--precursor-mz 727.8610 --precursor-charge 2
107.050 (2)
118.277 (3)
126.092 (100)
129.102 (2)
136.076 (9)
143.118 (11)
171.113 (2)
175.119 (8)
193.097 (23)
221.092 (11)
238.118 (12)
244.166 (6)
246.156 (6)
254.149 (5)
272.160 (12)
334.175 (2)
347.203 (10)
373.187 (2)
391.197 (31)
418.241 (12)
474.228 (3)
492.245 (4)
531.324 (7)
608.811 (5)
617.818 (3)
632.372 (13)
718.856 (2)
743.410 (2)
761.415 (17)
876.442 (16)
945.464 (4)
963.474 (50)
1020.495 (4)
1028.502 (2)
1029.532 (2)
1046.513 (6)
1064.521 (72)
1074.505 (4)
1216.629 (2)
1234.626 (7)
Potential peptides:
1. GYK[Acetyl]TSDETLATAR (99%)
Modified residues: acetylation on K3; Formula: C61H99N17O24; Calculated mass: 1453.7049 Da; Matched intensity: 92%; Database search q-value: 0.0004; Protein match: 3-hydroxybutyryl-coA dehydrogenase (SCO5385, Q9K4C6); Precursor neutral mass: 1453.707 Da; Order not fixed by the main ion series: G1-Y2
Fragment annotation: 126.092 [Imm-K(ac)-17], 136.076 [Imm-Y], 143.118 [Imm-K(ac)], 175.119 [y1], 193.097 [a2], 221.092 [b2], 244.166 [int. K[Acetyl]T-28], 246.156 [y2], 254.149 [int. K[Acetyl]T-18], 272.160 [int. K[Acetyl]T], 334.175 [int. YK[Acetyl]], 347.203 [y3], 373.187 [b3-18], 391.197 [b3], 418.241 [y4], 492.245 [b4], 531.324 [y5], 608.811 [y11-18^2], 617.818 [y11^2], 632.372 [y6], 718.856 [precursor-18^2], 743.410 [y7-18], 761.415 [y7], 876.442 [y8], 945.464 [y9-18], 963.474 [y9], 1046.513 [y10-18], 1064.521 [y10], 1234.626 [y11]

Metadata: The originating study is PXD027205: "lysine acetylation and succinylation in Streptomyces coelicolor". The origin of the sample is Streptomyces coelicolor. Conditions of this sample: strain: M145; material: mycelium cells; medium: TSB with 50 mM glucose; time: log phase, 2 days. Cleavage enzyme: trypsin. The mass spectrometer used was Q Exactive HF-X, with HCD as the fragmentation method.